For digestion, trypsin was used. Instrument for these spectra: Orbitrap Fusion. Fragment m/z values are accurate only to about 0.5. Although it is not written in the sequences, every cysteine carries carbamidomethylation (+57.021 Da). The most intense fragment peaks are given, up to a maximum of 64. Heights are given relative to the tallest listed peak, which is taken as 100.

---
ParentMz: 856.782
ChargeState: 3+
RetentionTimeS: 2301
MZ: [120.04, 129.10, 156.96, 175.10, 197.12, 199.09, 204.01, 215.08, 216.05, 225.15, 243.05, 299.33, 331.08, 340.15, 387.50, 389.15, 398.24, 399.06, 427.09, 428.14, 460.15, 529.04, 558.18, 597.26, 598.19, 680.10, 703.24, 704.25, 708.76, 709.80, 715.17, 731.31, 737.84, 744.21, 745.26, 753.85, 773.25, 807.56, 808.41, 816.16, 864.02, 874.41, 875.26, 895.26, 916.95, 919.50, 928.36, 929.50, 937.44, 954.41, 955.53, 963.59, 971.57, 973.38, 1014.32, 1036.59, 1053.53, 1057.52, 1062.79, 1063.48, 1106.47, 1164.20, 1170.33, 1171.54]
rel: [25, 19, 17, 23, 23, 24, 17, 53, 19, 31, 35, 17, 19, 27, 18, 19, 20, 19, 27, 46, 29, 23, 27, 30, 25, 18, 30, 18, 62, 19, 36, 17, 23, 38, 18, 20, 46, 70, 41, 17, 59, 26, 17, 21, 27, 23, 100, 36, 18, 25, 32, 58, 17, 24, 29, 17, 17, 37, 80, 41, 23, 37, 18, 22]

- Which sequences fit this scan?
  ELDSPTAQLSNLELEAIFHALTR
Posterior probability: 0.99

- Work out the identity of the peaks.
  imm(F) 120.04
y1-18 156.96
y1 175.10
a2 215.08
b2-18 225.15
b2 243.05
y5(2+) 299.33
b3-18 340.15
y3 389.15
b4-18 427.09
y4 460.15
y5 597.26
y19(3+) 708.76
y20(3+) 737.84
y6 744.21
y6 isotope 745.26
y14(2+) 807.56
y15(2+) 864.02
y8 928.36
y8 isotope 929.50
b9-18 937.44
b9 955.53
y17(2+) 963.59
y9 1057.52
y19(2+) 1062.79
y20(2+) 1106.47

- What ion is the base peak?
  Peak at m/z 928.36, assigned y8: the last 8 residues (AIFHALTR), charge 1+.

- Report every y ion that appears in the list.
  y1, y3, y4, y5, y6, y8, y9, y14, y15, y17, y19 and y20.

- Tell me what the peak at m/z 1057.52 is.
  You are looking at y9 at m/z 1057.52, which corresponds to the last 9 residues (EAIFHALTR), charge 1+.